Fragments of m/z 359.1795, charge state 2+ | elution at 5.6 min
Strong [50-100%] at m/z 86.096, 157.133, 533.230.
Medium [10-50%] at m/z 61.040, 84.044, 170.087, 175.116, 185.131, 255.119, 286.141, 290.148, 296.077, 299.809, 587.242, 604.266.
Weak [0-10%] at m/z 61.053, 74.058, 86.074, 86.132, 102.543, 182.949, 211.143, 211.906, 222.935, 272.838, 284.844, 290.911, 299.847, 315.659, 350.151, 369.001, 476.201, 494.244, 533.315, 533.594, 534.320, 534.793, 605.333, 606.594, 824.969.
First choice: IAGADDR
Estimated probability: 0.98
Calculated monoisotopic mass: 716.3453 Da; Precursor error: -1.2 ppm; Intensity explained: 65%; Cleavages seen: 5 of 6; Protein match: NADH dehydrogenase (nuoB, I3R385); Residues: 24-30; Precursor neutral mass: 716.344 Da
Peak identities: Imm-L/I (86.096) | a2 (157.133) | y1 (175.116) | b2 (185.131) | y2 (290.148) | y4 (476.201) | y5 (533.230) | y6-17 (587.242) | y6 (604.266)

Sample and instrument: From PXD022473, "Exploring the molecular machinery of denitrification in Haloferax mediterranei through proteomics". The sample originates from Haloferax mediterranei ATCC 33500. Experimental condition: strain: R-4 (ATCC 33500); material: membrane fraction (detergent micelles); genotype: wild type; treatment: anaerobic with 50 mM nitrate (denitrifying); time: 6 days anaerobic incubation; medium: 20% salt water with 0.5% yeast extract; extract: Triton X-100 solubilised membrane proteins; method: reversed-phase peptide LC, positive ESI QTOF, Auto MS/MS. Proteolysis: trypsin. Fragmentation type: CID.